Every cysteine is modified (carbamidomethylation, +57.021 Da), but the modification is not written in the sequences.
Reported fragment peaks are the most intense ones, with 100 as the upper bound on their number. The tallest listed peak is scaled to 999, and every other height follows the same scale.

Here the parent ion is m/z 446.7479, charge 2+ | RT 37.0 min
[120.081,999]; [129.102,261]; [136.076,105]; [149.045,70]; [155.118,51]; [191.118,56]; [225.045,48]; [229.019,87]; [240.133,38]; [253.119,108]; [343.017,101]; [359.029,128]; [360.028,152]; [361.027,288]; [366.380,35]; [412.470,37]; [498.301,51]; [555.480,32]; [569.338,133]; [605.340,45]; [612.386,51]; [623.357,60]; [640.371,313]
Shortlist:
* KQQLAAFS | fairly high, 90%
Modified residues: none; Precursor mass error: -0.2 ppm; Cleavages seen: 3 of 7; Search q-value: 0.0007; Protein: Talin-2 (TLN2, Q9Y4G6); Residues: 2267-2274; Protein's organism: Homo sapiens; Observed mass: 891.481 Da
Assignments: F immonium at 120.081, b6 at 640.371, b5 at 569.338, y2 at 253.119, b6-NH3 at 623.357, b4 at 498.301, a6 at 612.386, b2-NH3 at 240.133

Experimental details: The sample material stems from Homo sapiens. Recorded for this sample: material: frontal cortex; clinical group: Alzheimer's disease. The digesting enzyme was Lys-N. Which instrument and fragmentation? Orbitrap Eclipse and HCD.